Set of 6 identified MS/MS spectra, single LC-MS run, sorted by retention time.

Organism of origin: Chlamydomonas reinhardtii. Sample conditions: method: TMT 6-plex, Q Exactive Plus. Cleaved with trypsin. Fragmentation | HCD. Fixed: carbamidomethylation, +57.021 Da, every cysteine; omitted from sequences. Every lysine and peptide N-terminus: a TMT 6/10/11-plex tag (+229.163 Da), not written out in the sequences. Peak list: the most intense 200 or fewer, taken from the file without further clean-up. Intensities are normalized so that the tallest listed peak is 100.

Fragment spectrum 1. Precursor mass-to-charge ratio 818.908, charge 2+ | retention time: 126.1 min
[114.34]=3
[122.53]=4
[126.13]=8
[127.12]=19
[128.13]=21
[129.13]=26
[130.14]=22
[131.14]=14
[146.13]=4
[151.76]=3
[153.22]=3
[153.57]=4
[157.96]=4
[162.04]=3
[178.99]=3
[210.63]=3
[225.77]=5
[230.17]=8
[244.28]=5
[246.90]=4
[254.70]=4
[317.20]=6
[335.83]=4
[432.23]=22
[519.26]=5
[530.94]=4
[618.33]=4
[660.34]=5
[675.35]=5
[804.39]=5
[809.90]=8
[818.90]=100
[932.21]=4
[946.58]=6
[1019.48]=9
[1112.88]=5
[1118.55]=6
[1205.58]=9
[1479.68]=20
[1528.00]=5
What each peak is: 660.34 [y7], 804.39 [y9], 1019.48 [y12], 1118.55 [y13], 1205.58 [y14], 317.20 [b1], 432.23 [b2], 519.26 [b3], 618.33 [b4], 675.35 [b5], 809.90 [parent-H2O^2+], 818.90 [parent^2+], 230.17 [whole tag], 126.13 [tag reporter], 127.12 [tag reporter], 128.13 [tag reporter], 129.13 [tag reporter], 130.14 [tag reporter], 131.14 [tag reporter]
Peptide: SDSVGSAGSAAGAQSR (90%)
Chemical formula: C61[13C]4H110N21[15N]O27 | Protein: Uncharacterized protein (CHLRE_04g216000v5, A0A2K3DTQ6) | Protein positions: 801-816 | Measured neutral mass: 1635.801 Da | Order taken from the database: S6-A7, G8-S9, A10-R16

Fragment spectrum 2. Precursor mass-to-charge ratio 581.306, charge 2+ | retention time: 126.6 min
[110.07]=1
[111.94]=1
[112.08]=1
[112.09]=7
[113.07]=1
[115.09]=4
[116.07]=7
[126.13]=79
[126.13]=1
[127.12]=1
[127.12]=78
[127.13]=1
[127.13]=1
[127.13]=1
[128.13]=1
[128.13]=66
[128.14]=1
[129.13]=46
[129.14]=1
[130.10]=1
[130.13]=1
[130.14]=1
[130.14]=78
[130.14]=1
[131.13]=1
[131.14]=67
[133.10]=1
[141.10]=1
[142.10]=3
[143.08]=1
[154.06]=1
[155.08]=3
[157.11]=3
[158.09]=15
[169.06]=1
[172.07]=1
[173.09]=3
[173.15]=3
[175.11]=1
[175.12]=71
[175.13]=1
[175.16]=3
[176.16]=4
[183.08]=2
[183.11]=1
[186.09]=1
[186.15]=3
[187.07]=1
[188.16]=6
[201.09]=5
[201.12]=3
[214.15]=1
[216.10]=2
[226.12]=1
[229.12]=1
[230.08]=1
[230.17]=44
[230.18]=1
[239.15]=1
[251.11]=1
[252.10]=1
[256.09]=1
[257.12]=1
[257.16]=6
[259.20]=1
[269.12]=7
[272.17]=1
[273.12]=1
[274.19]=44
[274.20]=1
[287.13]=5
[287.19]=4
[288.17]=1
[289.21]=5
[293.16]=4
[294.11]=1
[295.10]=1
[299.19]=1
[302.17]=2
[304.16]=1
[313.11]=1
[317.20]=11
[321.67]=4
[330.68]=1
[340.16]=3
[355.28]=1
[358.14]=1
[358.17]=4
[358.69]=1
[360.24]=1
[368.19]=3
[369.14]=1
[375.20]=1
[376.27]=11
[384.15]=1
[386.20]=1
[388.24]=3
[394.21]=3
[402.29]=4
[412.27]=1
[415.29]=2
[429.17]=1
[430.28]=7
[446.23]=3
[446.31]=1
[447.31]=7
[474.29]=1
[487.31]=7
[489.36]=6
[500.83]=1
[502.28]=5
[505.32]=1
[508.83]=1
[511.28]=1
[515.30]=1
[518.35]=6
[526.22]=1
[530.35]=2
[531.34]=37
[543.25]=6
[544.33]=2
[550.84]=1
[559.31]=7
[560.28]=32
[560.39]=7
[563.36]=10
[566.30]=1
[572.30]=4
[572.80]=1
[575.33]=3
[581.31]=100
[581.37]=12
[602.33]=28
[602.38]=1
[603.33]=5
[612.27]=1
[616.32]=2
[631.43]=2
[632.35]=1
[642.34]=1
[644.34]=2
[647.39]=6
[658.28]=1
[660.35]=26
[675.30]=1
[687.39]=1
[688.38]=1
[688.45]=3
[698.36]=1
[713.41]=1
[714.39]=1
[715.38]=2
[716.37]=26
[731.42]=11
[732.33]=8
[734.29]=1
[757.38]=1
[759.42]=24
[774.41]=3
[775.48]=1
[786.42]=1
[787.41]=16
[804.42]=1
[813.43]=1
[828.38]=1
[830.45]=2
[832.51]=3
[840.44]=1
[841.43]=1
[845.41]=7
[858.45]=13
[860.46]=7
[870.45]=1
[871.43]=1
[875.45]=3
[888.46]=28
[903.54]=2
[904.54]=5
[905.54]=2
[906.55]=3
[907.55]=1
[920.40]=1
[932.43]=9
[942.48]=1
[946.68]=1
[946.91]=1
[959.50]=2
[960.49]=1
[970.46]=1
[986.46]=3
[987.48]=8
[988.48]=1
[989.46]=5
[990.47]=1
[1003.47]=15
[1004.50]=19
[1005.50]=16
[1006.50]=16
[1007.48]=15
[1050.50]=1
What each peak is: 175.12 [y1], 304.16 [y2], 375.20 [y3], 446.23 [y4], 560.28 [y5], 675.30 [y6], 732.33 [y7], 845.41 [y8], 317.20 [b1], 430.28 [b2], 487.31 [b3], 602.33 [b4], 716.37 [b5], 787.41 [b6], 858.45 [b7], 987.48 [b8], 157.11 [y1-H2O], 158.09 [y1-NH3], 287.13 [y2-NH3], 358.17 [y3-NH3], 543.25 [y5-NH3], 658.28 [y6-NH3], 828.38 [y8-NH3], 412.27 [b2-H2O], 698.36 [b5-H2O], 840.44 [b7-H2O], 841.43 [b7-NH3], 970.46 [b8-NH3], 289.21 [a1], 402.29 [a2], 688.38 [a5], 759.42 [a6], 830.45 [a7], 959.50 [a8], 572.30 [parent-H2O^2+], 257.12 [NAA internal], 358.14 [GDNA internal], 112.09 [imm R-NH3], 230.17 [whole tag], 126.13 [tag reporter], 126.13 [tag reporter], 127.12 [tag reporter], 127.13 [tag reporter], 127.13 [tag reporter], 127.13 [tag reporter], 128.13 [tag reporter], 128.13 [tag reporter], 128.14 [tag reporter], 129.13 [tag reporter], 129.14 [tag reporter], 130.13 [tag reporter], 130.14 [tag reporter], 130.14 [tag reporter], 130.14 [tag reporter], 131.13 [tag reporter], 131.14 [tag reporter], 572.80 [parent-H2O^2+ 13C]
Peptide: SIGDNAAER (99%)
Chemical formula: C44[13C]4H81N14[15N]O18 | Protein: protein-serine/threonine phosphatase (CHLRE_10g443550v5, A0A2K3DAN5) | Protein positions: 273-281 | Measured neutral mass: 1160.597 Da | Order taken from the database: none

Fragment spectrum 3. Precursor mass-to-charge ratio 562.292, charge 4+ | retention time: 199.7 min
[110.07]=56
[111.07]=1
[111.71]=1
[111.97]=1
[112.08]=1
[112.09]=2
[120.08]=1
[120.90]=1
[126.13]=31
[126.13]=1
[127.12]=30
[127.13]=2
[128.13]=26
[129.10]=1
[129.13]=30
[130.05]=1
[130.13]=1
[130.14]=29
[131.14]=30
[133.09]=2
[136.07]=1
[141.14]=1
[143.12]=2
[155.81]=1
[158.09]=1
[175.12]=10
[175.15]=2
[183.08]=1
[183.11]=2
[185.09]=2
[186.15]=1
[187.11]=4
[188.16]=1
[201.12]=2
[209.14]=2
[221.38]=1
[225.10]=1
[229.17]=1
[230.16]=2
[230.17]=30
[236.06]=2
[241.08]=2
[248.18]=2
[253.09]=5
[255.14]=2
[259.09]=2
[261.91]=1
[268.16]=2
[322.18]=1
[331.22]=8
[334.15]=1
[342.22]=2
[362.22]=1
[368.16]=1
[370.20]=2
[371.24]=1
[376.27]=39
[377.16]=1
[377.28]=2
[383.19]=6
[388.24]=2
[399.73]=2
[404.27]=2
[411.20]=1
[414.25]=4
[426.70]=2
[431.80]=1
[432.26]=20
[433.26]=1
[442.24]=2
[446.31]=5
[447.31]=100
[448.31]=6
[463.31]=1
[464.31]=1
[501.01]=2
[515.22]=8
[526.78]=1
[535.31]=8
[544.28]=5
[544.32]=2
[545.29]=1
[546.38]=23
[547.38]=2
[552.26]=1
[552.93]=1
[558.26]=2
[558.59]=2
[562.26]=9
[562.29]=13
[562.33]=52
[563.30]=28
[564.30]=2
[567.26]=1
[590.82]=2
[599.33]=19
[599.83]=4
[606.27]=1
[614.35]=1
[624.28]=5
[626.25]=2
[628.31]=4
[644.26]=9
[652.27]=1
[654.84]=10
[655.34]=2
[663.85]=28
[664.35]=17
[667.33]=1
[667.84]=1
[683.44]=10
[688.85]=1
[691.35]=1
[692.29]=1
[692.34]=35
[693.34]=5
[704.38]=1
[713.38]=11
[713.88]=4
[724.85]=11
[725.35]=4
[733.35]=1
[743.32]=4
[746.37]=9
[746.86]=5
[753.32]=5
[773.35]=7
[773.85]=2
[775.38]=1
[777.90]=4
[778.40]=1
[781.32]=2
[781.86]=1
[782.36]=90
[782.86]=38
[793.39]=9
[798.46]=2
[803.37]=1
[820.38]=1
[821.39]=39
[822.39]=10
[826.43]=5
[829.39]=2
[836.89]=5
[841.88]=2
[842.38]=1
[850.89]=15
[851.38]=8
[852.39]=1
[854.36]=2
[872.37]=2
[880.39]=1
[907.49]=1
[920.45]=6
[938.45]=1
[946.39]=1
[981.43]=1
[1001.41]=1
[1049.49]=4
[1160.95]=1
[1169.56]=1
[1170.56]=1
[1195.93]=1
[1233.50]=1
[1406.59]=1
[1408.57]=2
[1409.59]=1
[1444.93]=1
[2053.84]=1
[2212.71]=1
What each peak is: 376.27 [y1], 447.31 [y2], 546.38 [y3], 683.44 [y4], 342.22 [y4^2+], 798.46 [y5], 399.73 [y5^2+], 599.33 [y9^2+], 663.85 [y10^2+], 713.38 [y11^2+], 777.90 [y12^2+], 331.22 [b1], 432.26 [b2], 692.34 [b4], 821.39 [b5], 920.45 [b6], 1049.49 [b7], 667.33 [b10^2+], 724.85 [b11^2+], 782.36 [b12^2+], 850.89 [b13^2+], 526.78 [y7-NH3^2+], 590.82 [y9-NH3^2+], 654.84 [y10-H2O^2+], 655.34 [y10-NH3^2+], 704.38 [y11-H2O^2+], 414.25 [b2-H2O], 545.29 [b3-H2O], 803.37 [b5-H2O], 773.35 [b12-H2O^2+], 841.88 [b13-H2O^2+], 404.27 [a2], 664.35 [a4], 793.39 [a5], 562.29 [parent^4+], 225.10 [DH-CO internal], 241.08 [EE-H2O internal], 253.09 [DH internal], 259.09 [EE internal], 110.07 [imm H], 112.09 [imm R-NH3], 230.17 [whole tag], 126.13 [tag reporter], 126.13 [tag reporter], 127.12 [tag reporter], 127.13 [tag reporter], 128.13 [tag reporter], 129.13 [tag reporter], 130.13 [tag reporter], 130.14 [tag reporter], 131.14 [tag reporter], 111.07 [imm H 13C], 377.28 [y1 13C], 433.26 [b2 13C], 448.31 [y2 13C], 547.38 [y3 13C], 599.83 [y9^2+ 13C], 667.84 [b10^2+ 13C], 693.34 [b4 13C], 713.88 [y11^2+ 13C], 725.35 [b11^2+ 13C], 773.85 [b12-H2O^2+ 13C], 778.40 [y12^2+ 13C], 782.86 [b12^2+ 13C], 822.39 [b5 13C], 842.38 [b13-H2O^2+ 13C], 851.38 [b13^2+ 13C]
Peptide: TTMEEVEGARDDHVAK (99%)
Chemical formula: C88[13C]8H158N24[15N]2O33S | Protein: AAA+ ATPase domain-containing protein (CHLRE_14g627576v5, A0A2K3CYE9) | Protein positions: 851-866 | Measured neutral mass: 2245.139 Da | Order taken from the database: M3-E4, G8-R10

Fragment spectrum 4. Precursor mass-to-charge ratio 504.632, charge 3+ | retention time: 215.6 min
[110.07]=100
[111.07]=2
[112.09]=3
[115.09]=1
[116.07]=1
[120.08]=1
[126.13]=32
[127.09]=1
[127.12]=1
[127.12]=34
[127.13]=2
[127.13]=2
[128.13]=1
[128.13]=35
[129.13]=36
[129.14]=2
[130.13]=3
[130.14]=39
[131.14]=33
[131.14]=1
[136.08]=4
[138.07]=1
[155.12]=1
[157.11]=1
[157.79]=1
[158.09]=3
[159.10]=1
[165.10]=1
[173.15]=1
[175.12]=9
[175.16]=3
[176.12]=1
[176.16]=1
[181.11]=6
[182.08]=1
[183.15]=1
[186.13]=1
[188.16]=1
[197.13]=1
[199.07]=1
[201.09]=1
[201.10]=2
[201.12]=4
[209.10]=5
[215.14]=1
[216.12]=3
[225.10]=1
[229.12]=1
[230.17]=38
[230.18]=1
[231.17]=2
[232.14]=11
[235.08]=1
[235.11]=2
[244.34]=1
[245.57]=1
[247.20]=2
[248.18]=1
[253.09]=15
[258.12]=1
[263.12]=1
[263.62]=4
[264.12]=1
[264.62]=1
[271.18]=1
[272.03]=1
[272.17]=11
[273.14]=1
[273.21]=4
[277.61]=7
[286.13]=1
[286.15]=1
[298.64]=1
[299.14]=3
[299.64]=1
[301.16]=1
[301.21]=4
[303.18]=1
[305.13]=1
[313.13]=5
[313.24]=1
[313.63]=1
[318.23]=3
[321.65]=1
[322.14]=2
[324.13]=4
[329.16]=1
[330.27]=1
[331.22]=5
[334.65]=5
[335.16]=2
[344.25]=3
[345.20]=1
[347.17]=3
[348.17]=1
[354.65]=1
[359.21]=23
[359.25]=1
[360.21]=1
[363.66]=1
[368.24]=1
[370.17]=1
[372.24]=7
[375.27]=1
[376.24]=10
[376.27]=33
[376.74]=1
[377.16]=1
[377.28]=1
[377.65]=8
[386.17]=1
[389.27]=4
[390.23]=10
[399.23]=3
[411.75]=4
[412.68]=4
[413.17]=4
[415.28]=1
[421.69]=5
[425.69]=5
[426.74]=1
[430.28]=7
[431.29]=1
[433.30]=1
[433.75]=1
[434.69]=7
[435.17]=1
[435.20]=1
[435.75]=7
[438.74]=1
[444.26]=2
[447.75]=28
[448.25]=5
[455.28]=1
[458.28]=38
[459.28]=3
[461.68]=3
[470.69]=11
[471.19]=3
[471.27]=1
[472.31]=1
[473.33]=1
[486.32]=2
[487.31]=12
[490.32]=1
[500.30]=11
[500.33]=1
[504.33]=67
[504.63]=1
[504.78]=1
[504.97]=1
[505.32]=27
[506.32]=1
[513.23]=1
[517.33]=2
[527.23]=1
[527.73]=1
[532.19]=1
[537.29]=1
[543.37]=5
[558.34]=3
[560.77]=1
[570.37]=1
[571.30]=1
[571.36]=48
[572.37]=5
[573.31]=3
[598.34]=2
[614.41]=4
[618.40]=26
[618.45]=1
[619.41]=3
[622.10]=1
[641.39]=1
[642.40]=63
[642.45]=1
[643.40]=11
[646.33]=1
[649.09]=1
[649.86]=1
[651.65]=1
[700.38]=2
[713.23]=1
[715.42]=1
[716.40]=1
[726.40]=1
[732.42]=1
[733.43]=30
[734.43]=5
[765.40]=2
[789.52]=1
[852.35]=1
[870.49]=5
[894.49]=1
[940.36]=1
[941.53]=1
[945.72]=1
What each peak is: 376.27 [y1], 618.40 [y3], 733.43 [y4], 870.49 [y5], 435.75 [y5^2+], 471.27 [y6^2+], 359.21 [b1], 458.28 [b2], 571.36 [b3], 642.40 [b4], 390.23 [b5^2+], 894.49 [b6], 447.75 [b6^2+], 359.25 [y1-NH3], 487.31 [y2-H2O], 715.42 [y4-H2O], 716.40 [y4-NH3], 426.74 [y5-H2O^2+], 438.74 [b6-H2O^2+], 331.22 [a1], 430.28 [a2], 543.37 [a3], 614.41 [a4], 504.63 [parent^3+], 181.11 [AH-CO internal], 201.12 [DL-CO internal], 209.10 [AH internal], 225.10 [HD-CO internal], 229.12 [DL internal], 253.09 [HD internal], 324.13 [AHD internal], 110.07 [imm H], 230.17 [whole tag], 126.13 [tag reporter], 127.12 [tag reporter], 127.12 [tag reporter], 127.13 [tag reporter], 127.13 [tag reporter], 128.13 [tag reporter], 128.13 [tag reporter], 129.13 [tag reporter], 129.14 [tag reporter], 130.13 [tag reporter], 130.14 [tag reporter], 131.14 [tag reporter], 131.14 [tag reporter], 111.07 [imm H 13C], 231.17 [whole tag 13C], 360.21 [b1 13C], 377.28 [y1 13C], 431.29 [a2 13C], 448.25 [b6^2+ 13C], 459.28 [b2 13C], 504.97 [parent^3+ 13C], 572.37 [b3 13C], 619.41 [y3 13C], 643.40 [b4 13C], 734.43 [y4 13C]
Peptide: EVIAHDLEK (99%)
Chemical formula: C62[13C]8H116N14[15N]2O20 | Measured neutral mass: 1510.874 Da | Order taken from the database: L7-E8

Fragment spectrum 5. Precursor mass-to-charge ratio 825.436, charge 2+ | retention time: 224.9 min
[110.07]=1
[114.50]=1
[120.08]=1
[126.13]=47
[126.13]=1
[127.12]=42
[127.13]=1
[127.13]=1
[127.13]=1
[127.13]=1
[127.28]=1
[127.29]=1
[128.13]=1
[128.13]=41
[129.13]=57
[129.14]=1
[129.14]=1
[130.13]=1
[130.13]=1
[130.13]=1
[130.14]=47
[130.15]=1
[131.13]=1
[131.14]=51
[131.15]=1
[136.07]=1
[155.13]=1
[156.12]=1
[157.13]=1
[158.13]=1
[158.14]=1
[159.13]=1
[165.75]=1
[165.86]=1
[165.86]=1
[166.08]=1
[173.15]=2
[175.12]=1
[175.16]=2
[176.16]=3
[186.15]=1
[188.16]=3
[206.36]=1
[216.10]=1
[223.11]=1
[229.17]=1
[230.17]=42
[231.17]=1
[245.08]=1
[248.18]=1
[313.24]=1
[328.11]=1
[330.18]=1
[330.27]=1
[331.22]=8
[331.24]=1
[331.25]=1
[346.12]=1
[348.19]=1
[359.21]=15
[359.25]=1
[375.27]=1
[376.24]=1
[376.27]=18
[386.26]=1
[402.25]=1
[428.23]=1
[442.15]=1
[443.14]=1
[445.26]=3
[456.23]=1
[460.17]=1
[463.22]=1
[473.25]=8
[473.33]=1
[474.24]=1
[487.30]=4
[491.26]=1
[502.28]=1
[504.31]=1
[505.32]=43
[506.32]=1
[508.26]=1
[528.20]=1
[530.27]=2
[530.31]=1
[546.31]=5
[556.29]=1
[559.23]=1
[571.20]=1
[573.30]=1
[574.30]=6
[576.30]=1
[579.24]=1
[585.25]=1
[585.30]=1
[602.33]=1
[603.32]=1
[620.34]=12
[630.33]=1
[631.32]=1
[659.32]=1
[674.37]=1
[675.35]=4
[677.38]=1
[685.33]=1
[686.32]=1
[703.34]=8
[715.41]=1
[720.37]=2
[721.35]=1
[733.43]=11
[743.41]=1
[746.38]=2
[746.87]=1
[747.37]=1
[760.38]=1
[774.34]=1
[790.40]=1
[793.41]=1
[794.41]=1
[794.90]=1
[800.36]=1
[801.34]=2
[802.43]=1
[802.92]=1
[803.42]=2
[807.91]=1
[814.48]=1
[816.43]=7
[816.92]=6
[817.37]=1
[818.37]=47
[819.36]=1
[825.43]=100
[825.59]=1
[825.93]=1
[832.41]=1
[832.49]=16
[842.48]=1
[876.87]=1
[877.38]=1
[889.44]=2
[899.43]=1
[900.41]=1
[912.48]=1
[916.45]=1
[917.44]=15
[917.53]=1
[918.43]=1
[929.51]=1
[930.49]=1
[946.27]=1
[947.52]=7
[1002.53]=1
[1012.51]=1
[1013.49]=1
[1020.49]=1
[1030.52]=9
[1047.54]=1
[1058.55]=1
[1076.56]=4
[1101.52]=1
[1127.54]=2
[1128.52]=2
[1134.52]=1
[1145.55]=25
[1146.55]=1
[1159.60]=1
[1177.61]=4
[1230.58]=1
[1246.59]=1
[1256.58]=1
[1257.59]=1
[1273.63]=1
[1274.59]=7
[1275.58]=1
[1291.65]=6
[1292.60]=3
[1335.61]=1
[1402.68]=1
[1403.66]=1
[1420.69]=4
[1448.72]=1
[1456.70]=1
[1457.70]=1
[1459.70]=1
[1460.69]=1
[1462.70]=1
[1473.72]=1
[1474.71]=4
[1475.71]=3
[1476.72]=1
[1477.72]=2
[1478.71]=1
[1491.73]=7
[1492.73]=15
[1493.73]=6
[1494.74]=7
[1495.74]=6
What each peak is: 376.27 [y1], 505.32 [y2], 620.34 [y3], 733.43 [y4], 832.49 [y5], 947.52 [y6], 1076.56 [y7], 1177.61 [y8], 1291.65 [y9], 359.21 [b1], 473.25 [b2], 574.30 [b3], 703.34 [b4], 818.37 [b5], 917.44 [b6], 1030.52 [b7], 1145.55 [b8], 1274.59 [b9], 359.25 [y1-NH3], 487.30 [y2-H2O], 602.33 [y3-H2O], 603.32 [y3-NH3], 715.41 [y4-H2O], 814.48 [y5-H2O], 929.51 [y6-H2O], 930.49 [y6-NH3], 1058.55 [y7-H2O], 530.27 [y7-NH3^2+], 1159.60 [y8-H2O], 1273.63 [y9-H2O], 456.23 [b2-NH3], 556.29 [b3-H2O], 685.33 [b4-H2O], 686.32 [b4-NH3], 800.36 [b5-H2O], 801.34 [b5-NH3], 899.43 [b6-H2O], 900.41 [b6-NH3], 1012.51 [b7-H2O], 1013.49 [b7-NH3], 1127.54 [b8-H2O], 1128.52 [b8-NH3], 1256.58 [b9-H2O], 331.22 [a1], 445.26 [a2], 546.31 [a3], 675.35 [a4], 889.44 [a6], 1002.53 [a7], 1246.59 [a9], 816.43 [parent-H2O^2+], 825.43 [parent^2+], 216.10 [NT internal], 245.08 [ED internal], 328.11 [TED-H2O internal], 346.12 [TED internal], 460.17 [NTED internal], 230.17 [whole tag], 126.13 [tag reporter], 126.13 [tag reporter], 127.12 [tag reporter], 127.13 [tag reporter], 127.13 [tag reporter], 127.13 [tag reporter], 127.13 [tag reporter], 128.13 [tag reporter], 128.13 [tag reporter], 129.13 [tag reporter], 129.14 [tag reporter], 129.14 [tag reporter], 130.13 [tag reporter], 130.13 [tag reporter], 130.13 [tag reporter], 130.14 [tag reporter], 131.14 [tag reporter], 131.15 [tag reporter], 231.17 [whole tag 13C], 506.32 [y2 13C], 819.36 [b5 13C], 825.93 [parent^2+ 13C], 918.43 [b6 13C], 1146.55 [b8 13C], 1257.59 [b9-H2O 13C]
Peptide: ENTEDVLDEK (99%)
Chemical formula: C64[13C]8H118N14[15N]2O27 | Protein: Dynein gamma chain, flagellar outer arm (ODA2, Q39575) | Protein positions: 841-850 | Measured neutral mass: 1648.857 Da | Order taken from the database: none

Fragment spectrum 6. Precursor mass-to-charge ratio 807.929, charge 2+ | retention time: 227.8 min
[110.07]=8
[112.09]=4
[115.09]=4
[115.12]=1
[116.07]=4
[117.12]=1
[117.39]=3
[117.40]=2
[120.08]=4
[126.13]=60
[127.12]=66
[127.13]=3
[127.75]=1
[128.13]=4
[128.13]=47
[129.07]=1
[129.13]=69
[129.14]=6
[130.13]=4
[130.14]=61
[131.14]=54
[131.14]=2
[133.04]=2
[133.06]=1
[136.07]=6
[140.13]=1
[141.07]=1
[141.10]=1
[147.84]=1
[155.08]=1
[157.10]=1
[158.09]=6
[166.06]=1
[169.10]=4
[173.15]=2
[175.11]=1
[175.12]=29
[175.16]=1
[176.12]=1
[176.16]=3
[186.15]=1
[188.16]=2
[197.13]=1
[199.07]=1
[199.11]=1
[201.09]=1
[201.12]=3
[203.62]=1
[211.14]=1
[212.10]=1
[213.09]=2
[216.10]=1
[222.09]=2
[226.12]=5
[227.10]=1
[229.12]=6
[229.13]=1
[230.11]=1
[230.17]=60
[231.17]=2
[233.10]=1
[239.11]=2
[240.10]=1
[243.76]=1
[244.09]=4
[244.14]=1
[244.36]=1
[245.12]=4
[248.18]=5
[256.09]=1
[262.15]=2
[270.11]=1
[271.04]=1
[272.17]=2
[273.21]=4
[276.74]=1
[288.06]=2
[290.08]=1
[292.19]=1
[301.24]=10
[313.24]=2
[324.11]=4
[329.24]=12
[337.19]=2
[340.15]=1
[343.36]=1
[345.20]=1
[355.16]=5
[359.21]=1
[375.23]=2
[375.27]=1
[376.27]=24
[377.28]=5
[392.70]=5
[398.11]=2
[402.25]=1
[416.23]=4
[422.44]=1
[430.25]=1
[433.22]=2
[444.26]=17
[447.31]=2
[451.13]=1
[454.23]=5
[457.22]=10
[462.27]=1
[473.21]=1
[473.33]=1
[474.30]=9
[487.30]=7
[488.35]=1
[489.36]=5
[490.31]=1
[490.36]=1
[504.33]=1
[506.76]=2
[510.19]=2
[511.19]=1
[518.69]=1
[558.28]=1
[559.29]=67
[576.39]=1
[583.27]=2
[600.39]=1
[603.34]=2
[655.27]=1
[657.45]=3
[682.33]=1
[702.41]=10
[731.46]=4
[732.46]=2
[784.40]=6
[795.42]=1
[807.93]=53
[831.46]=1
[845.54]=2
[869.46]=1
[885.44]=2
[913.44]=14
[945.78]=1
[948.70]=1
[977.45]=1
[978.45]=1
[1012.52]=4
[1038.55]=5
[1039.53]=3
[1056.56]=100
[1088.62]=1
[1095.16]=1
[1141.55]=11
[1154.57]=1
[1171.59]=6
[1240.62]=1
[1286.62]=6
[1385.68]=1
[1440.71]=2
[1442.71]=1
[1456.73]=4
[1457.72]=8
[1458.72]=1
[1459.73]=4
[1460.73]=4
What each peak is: 175.12 [y1], 262.15 [y2], 375.23 [y3], 474.30 [y4], 603.34 [y5], 702.41 [y6], 831.46 [y7], 416.23 [y7^2+], 1056.56 [y9], 1171.59 [y10], 1286.62 [y11], 329.24 [b1], 444.26 [b2], 559.29 [b3], 784.40 [b5], 913.44 [b6], 1012.52 [b7], 1141.55 [b8], 1240.62 [b9], 158.09 [y1-NH3], 244.14 [y2-H2O], 245.12 [y2-NH3], 1038.55 [y9-H2O], 1039.53 [y9-NH3], 1154.57 [y10-NH3], 301.24 [a1], 885.44 [a6], 807.93 [parent^2+], 201.12 [LS internal], 213.09 [DP internal], 226.12 [PQ internal], 229.12 [EV internal], 355.16 [PQE internal], 454.23 [PQEV internal], 457.22 [EVEV internal], 583.27 [PQEVE internal], 682.33 [PQEVEV internal], 112.09 [imm R-NH3], 230.17 [whole tag], 126.13 [tag reporter], 127.12 [tag reporter], 127.13 [tag reporter], 128.13 [tag reporter], 128.13 [tag reporter], 129.13 [tag reporter], 129.14 [tag reporter], 130.13 [tag reporter], 130.14 [tag reporter], 131.14 [tag reporter], 131.14 [tag reporter], 176.12 [y1 13C], 231.17 [whole tag 13C]
Peptide: VDDPQEVEVLSR (99%)
Chemical formula: C66[13C]4H116N17[15N]O25 | Protein: PAS domain-containing protein (CHLRE_07g319650v5, A0A2K3DIY3) | Protein positions: 399-410 | Measured neutral mass: 1613.843 Da | Order taken from the database: P4-Q5